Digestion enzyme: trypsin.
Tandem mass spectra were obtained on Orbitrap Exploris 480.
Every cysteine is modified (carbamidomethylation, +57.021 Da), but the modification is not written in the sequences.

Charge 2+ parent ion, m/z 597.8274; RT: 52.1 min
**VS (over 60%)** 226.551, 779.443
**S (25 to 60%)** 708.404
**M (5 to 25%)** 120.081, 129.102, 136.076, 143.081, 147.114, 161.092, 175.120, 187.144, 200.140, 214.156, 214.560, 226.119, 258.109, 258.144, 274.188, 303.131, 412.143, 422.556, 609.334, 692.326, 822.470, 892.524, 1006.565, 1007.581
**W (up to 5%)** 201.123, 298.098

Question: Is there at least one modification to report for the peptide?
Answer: No modifications to list.

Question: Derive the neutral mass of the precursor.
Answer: Subtract 1.00728 from the m/z and multiply the result by 2: 1193.640 Da.

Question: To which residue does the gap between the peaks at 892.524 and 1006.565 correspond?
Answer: The difference is 114.041, which corresponds to asparagine (N), residue mass 114.043.

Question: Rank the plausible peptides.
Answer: TSNIAVSAYLR (very strong)

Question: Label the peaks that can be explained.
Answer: 136.076 (Imm-Y), 161.092 (a2), 175.120 (y1), 258.144 (internal AVS), 303.131 (b3), 609.334 (y5), 708.404 (y6), 779.443 (y7), 892.524 (y8), 1006.565 (y9)

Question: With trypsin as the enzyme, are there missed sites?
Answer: It has none.

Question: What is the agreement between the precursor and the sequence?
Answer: With a calculated m/z of 597.8275, the error comes to -0.2 ppm.

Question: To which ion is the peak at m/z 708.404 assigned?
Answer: m/z 708.404 is y6: the last 6 residues (VSAYLR), charge 1+.